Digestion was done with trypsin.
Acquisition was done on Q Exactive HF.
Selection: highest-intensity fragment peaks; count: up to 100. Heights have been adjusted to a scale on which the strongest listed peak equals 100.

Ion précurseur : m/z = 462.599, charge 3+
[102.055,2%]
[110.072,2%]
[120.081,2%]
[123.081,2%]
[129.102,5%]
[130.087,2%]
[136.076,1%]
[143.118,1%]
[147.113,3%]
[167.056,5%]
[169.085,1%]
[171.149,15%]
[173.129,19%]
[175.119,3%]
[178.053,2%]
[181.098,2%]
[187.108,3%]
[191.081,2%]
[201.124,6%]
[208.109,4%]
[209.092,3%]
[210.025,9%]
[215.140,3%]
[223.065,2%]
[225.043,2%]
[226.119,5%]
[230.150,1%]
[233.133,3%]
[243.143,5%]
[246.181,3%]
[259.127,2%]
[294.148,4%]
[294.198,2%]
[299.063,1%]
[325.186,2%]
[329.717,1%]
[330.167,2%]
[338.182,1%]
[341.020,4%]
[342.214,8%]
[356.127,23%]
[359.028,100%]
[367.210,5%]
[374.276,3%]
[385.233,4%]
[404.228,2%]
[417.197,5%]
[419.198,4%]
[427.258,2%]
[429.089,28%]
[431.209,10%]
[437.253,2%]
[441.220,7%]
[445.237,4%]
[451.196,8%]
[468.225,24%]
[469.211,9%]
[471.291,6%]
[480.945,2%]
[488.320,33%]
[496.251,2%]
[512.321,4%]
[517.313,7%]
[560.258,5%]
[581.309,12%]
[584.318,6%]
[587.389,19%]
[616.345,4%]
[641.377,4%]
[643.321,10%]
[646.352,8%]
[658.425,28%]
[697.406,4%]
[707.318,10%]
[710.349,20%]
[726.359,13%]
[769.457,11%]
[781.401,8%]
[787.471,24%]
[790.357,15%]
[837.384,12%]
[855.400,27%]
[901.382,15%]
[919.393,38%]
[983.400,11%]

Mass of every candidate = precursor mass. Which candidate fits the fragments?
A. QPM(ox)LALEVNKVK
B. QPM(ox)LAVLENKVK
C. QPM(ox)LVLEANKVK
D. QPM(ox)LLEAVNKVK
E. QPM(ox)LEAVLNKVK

Choice D, QPM(ox)LLEAVNKVK. The counts of b and y ions that match are 7 for A, 5 for B, 5 for C, 10 for D and 5 for E.

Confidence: high, 99%
Fragment ions:
147.11	y1
246.18	y2
374.28	y3
488.32	y4
587.39	y5
294.20	y5++
658.43	y6
329.72	y6++
787.47	y7
226.12	b2
129.10	y1-H2O
130.09	y1-NH3
471.29	y4-NH3
769.46	y7-H2O
385.23	y7-H2O++
208.11	b2-H2O
209.09	b2-NH3
356.13	b3-NH3
468.23	b4-H2O
469.21	b4-NH3
581.31	b5-H2O
710.35	b6-H2O
342.21	internal VNK
427.26	internal LLEA
102.06	imm(E)